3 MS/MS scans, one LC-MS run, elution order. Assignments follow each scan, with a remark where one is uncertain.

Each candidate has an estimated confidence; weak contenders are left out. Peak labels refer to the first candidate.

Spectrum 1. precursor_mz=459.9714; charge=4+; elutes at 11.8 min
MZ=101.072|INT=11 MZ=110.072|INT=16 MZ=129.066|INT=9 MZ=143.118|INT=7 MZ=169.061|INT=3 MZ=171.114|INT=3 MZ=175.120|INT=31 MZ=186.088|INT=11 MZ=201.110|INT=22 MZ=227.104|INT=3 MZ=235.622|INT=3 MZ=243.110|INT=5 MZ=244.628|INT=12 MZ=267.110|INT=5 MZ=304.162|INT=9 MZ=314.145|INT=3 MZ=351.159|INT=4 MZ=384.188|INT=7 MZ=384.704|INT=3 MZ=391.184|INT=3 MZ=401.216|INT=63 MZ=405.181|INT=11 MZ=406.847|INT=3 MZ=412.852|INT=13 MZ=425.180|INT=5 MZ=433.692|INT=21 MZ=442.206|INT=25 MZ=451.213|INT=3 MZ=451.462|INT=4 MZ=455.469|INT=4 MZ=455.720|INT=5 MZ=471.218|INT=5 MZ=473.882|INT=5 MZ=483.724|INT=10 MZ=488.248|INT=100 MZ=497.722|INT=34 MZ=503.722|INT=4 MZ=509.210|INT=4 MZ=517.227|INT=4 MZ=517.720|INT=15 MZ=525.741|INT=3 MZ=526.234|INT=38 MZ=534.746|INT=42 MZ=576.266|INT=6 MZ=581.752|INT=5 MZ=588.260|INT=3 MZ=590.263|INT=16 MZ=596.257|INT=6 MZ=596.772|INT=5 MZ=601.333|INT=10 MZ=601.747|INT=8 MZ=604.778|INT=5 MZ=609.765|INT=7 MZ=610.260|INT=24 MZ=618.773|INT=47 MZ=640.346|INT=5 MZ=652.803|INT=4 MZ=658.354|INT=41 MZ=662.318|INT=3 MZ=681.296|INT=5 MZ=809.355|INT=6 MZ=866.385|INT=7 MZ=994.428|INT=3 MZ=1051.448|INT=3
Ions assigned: 175.120 = y1+; 304.162 = y2+; 401.216 = y3+; 201.110 = y3++; 488.248 = y4+; 244.628 = y4++; 601.333 = y5+; 658.354 = y6+; 267.110 = b2+; 681.296 = b5+; 809.355 = b6+; 405.181 = b6++; 866.385 = b7+; 433.692 = b7++; 994.428 = b8+; 497.722 = b8++; 526.234 = b9++; 351.159 = b9+++; 590.263 = b10++; 618.773 = b11++; 412.852 = b11+++; 384.188 = y3-NH3+; 471.218 = y4-NH3+; 235.622 = y4-H2O++; 640.346 = y6-H2O+; 384.704 = y7-H2O++; 425.180 = b7-NH3++; 517.227 = b9-H2O++; 517.720 = b9-NH3++; 581.752 = b10-NH3++; 609.765 = b11-H2O++; 610.260 = b11-NH3++; 455.469 = p-H2O++++; 455.720 = p-NH3++++; 143.118 = int GL-CO; 171.114 = int GL; 186.088 = int QG; 227.104 = int PE; 243.110 = int GQG; 314.145 = int QGQ; 101.072 = imm. Q; 110.072 = imm. H
Best hit: HEREEQGQGQGLSPER [near certain, 99%]
Mods: none
Mass error: +3.0 ppm

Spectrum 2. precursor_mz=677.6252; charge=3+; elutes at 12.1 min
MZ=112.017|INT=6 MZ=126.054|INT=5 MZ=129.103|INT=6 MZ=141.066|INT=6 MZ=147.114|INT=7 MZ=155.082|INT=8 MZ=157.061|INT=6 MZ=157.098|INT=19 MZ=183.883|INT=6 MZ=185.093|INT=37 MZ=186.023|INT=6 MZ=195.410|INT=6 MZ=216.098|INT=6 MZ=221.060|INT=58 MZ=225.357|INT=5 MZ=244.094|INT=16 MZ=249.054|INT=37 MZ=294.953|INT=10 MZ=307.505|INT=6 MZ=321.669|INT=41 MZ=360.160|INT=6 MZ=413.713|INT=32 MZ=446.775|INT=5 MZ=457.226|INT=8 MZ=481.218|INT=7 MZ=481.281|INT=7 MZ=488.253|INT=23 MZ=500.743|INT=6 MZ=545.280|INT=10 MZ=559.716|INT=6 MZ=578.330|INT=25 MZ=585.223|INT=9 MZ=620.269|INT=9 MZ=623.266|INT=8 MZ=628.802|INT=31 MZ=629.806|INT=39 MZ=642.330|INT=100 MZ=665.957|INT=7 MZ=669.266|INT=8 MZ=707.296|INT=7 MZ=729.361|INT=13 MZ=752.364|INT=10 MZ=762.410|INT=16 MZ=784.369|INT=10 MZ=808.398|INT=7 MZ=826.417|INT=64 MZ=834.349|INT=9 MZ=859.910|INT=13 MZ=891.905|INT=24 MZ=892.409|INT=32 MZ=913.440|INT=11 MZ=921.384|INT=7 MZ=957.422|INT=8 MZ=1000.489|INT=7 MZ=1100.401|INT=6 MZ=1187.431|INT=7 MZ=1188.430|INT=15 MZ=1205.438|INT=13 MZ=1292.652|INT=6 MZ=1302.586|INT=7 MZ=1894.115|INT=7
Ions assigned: 147.114 = y1+; 488.253 = y4+; 545.280 = y5+; 642.330 = y6+; 321.669 = y6++; 729.361 = y7+; 826.417 = y8+; 413.713 = y8++; 913.440 = y9+; 457.226 = y9++; 1000.489 = y10+; 500.743 = y10++; 1302.586 = y14+; 784.369 = y17++; 892.409 = y19++; 559.716 = b12++; 1205.438 = b13+; 129.103 = y1-H2O+; 481.281 = y5-CH4SO+; 578.330 = y6-CH4SO+; 808.398 = y8-H2O+; 752.364 = y17-CH4SO++; 1100.401 = b12-H2O+; 1187.431 = b13-H2O+; 1188.430 = b13-NH3+; 155.082 = int PG; 157.098 = int SP-CO; 185.093 = int SP; 216.098 = int AGS
Best hit: SC[+57.0215]SQ[+0.9840]AGHAGSSSSPSPGPPM[+15.9949]K [long shot, 30%]

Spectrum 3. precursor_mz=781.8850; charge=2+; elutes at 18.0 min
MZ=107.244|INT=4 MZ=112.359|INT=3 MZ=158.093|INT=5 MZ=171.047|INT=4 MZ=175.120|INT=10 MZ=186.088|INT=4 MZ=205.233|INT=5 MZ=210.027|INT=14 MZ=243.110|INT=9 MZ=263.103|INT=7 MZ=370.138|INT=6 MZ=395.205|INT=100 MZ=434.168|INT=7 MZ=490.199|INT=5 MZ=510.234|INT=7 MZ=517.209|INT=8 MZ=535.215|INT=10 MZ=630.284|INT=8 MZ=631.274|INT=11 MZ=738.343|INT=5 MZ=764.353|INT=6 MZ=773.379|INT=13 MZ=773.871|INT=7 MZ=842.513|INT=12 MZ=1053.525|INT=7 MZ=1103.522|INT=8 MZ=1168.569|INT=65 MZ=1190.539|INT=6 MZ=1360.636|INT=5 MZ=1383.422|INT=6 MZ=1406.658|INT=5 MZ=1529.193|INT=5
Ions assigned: 175.120 = y1+; 395.205 = y3+; 510.234 = y4+; 738.343 = y6+; 186.088 = b2+; 243.110 = b3+; 1168.569 = b11+; 1103.522 = y9-NH3+; 1190.539 = y10-NH3+; 158.093 = a2+; 773.379 = p-NH3++
Best hit: GQGLSPERVEDYGR [very likely, 90%]
Mods: none
Mass error: +4.5 ppm

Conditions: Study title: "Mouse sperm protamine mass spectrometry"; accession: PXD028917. The sample comes from Mus musculus. Proteolytic enzyme: trypsin. Which instrument? Q Exactive.